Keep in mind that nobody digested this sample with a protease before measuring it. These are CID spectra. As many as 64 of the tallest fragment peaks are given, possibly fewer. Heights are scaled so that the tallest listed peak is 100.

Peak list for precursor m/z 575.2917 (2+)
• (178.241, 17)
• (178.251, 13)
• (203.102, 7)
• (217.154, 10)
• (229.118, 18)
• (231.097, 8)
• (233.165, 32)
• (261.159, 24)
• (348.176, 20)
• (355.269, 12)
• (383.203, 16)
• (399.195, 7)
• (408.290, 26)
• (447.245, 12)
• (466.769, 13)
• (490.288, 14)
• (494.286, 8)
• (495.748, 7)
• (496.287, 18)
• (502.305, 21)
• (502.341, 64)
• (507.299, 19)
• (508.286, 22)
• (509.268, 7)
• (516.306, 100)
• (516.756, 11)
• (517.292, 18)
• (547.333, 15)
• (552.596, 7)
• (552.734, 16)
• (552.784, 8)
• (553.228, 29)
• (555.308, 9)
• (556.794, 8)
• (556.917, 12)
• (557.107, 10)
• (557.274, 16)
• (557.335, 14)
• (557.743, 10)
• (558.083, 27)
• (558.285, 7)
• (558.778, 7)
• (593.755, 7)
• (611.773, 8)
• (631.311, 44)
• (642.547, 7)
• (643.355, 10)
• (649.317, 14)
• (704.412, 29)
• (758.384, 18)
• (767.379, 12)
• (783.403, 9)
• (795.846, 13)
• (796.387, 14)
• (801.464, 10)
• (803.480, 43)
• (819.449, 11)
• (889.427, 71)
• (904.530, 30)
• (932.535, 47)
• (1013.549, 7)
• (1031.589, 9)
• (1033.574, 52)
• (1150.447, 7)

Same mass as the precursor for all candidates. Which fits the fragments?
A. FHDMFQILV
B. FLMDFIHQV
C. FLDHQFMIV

Choice B (FLMDFIHQV).

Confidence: very high
Fragment annotation: 383.203 = y3+; 496.287 = y4+; 643.355 = y5+; 758.384 = y6+; 889.427 = y7+; 261.159 = b2+; 767.379 = b6+; 516.756 = b8++; 229.118 = y2-NH3+; 233.165 = a2+